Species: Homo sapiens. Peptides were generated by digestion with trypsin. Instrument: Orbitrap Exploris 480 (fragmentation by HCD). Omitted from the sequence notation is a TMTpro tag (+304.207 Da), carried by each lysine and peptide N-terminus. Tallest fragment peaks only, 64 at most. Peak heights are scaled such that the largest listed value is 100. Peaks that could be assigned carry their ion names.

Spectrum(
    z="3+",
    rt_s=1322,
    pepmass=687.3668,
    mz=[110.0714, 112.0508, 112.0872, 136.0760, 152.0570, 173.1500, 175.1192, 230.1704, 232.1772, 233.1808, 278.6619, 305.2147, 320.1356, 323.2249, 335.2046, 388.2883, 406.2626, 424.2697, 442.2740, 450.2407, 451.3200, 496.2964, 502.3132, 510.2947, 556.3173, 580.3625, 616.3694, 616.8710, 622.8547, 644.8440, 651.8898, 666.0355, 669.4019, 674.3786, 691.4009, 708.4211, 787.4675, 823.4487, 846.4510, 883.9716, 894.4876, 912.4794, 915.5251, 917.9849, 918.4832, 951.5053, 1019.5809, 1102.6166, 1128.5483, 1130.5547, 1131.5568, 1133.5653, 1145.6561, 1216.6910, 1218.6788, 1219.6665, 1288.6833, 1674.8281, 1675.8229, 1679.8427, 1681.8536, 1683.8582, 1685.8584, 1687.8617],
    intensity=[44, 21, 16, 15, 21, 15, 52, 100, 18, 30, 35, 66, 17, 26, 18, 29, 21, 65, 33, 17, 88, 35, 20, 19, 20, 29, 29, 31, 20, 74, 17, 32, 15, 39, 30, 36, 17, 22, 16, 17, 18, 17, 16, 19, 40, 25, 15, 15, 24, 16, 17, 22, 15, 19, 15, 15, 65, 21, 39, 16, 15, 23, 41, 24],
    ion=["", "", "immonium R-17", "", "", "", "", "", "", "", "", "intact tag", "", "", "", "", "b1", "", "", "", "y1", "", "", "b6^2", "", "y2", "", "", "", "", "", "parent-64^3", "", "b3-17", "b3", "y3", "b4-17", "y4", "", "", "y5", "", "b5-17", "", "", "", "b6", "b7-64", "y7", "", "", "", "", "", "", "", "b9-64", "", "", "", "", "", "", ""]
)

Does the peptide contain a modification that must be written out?
Yes, the following: oxidation on M7.

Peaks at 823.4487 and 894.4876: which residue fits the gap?
Delta = 71.0389; match: alanine (A) (residue mass 71.0371).

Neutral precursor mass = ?
It comes to 2059.079 Da, via (m/z − 1.00728) × 3.

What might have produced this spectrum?
TRELQSM(+15.99)ADQEK
P(correct): 99%